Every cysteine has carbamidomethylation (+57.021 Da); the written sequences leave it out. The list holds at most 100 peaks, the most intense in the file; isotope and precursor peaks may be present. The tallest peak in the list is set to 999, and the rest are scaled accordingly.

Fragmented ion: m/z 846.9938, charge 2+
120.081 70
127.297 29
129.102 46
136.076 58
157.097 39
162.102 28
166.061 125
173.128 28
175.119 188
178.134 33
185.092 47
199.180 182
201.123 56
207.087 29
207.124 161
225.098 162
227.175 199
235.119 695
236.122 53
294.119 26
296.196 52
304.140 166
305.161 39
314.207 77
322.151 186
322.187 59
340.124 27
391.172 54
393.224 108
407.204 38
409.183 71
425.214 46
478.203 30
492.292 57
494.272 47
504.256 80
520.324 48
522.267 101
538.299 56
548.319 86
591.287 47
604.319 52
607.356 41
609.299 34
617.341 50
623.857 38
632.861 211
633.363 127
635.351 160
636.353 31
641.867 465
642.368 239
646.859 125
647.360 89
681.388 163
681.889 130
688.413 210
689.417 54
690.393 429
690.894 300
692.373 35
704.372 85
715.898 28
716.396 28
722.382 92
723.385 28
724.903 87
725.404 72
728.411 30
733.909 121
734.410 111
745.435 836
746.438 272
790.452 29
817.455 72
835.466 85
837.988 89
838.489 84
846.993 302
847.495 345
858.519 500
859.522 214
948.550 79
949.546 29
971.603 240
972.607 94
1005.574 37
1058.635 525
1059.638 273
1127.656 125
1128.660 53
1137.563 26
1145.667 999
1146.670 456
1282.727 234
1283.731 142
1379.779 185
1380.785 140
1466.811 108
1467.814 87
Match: ILSPHSSLIGPVVAFR, probability 99%
PTMs: none; Elemental formula: C79H129N21O20; Precursor error: +0.5 ppm; Explained intensity: 92%; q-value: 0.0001; Taxon: Coprothermobacter proteolyticus; Residues whose order the peaks leave open: P11-V12
Explained peaks:
120.081	imm. F
157.097	internal SP-28
173.128	internal LS-28
175.119	y1
185.092	internal SP
199.180	a2
201.123	internal LS
207.087	internal HS-18
207.124	internal PH-28
225.098	internal HS
227.175	b2
235.119	internal PH
236.122	internal PH M+1
296.196	b3-18
304.140	internal SPH-18
305.161	y2-17
314.207	b3
322.151	internal SPH
322.187	y2
393.224	y3
409.183	internal SPHS
425.214	internal HSSL
492.292	y4
520.324	a5
522.267	internal PHSSL
548.319	b5
607.356	a6
617.341	b6-18
632.861	y12-18^2
633.363	y12-18^2 M+1
635.351	b6
636.353	b6 M+1
641.867	y12^2
642.368	y12^2 M+1
681.388	y13-18^2
681.889	y13-18^2 M+1
688.413	y6
689.417	y6 M+1
690.393	y13^2
690.894	y13^2 M+1
704.372	b7-18
722.382	b7
723.385	b7 M+1
724.903	y14-18^2
725.404	y14-18^2 M+1
728.411	y7-17
733.909	y14^2
734.410	y14^2 M+1
745.435	y7
746.438	y7 M+1
790.452	y15^2
817.455	b8-18
835.466	b8
837.988	precursor-18^2
838.489	precursor-18^2 M+1
846.993	precursor^2
847.495	precursor^2 M+1
858.519	y8
859.522	y8 M+1
948.550	b9
949.546	b9 M+1
971.603	y9
972.607	y9 M+1
1005.574	b10
1058.635	y10
1059.638	y10 M+1
1127.656	y11-18
1128.660	y11-18 M+1
1145.667	y11
1146.670	y11 M+1
1282.727	y12
1283.731	y12 M+1
1379.779	y13
1380.785	y13 M+1
1466.811	y14
1467.814	y14 M+1

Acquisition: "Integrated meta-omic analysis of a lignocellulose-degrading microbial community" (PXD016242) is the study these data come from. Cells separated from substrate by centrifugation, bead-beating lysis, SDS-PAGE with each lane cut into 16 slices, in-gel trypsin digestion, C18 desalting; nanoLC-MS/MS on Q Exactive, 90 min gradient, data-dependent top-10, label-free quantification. The sample: organism: SEM1b microbial consortium (Ruminiclostridium thermocellum, Coprothermobacter proteolyticus, Methanothermobacter thermautotrophicus and others); material: cells from culture; medium: spruce cellulose medium; time: 13 h. Cleavage enzyme: trypsin. The peptide ions were fragmented by HCD; the mass spectrometer was Q Exactive.